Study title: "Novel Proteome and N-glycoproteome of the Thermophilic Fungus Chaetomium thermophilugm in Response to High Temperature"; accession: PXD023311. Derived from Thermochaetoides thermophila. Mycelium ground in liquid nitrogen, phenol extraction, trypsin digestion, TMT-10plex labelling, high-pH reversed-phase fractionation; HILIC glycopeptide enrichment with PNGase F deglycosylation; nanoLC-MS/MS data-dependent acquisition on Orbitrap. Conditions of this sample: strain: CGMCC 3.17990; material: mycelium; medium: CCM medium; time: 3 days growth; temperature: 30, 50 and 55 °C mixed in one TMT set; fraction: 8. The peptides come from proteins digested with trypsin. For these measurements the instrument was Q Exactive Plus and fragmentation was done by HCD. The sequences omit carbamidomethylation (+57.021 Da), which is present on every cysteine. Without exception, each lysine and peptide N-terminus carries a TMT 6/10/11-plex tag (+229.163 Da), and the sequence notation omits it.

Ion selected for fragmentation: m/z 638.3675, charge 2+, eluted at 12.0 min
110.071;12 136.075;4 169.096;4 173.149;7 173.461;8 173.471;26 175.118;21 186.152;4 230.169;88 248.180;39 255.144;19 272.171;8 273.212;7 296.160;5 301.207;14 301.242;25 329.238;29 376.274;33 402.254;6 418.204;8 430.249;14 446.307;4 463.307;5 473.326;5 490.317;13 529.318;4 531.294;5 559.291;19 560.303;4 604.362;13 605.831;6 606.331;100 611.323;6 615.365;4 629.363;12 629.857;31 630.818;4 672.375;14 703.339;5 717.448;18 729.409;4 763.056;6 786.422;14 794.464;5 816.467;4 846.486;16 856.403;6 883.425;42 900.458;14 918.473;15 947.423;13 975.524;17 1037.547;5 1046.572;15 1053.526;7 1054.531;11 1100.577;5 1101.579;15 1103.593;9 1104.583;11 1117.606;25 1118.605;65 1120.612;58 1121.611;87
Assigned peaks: whole tag at 230.169; a1 at 273.212; b1 at 301.207; y1 at 376.274; a2 at 402.254; b2 at 430.249; y2 at 490.317; a3 at 531.294; b3 at 559.291; y3 at 604.362; precursor-H2O^2+ at 629.363; precursor-NH3^2+ at 629.857; b4 at 672.375; y4 at 717.448; b5 at 786.422; y5 at 846.486; b6-NH3 at 883.425; b6 at 900.458; y6 at 975.524
Top candidate: AEELNNK (confidence 99%)
Mods: only the fixed ones
Elemental formula: C49[13C]8H96N12[15N]2O18
Calculated mass: 1274.7236 Da
Matched intensity: 35%
Cleavages seen: 6 of 6
Source protein: peptidylprolyl isomerase (CTHT_0005290, G0RY38)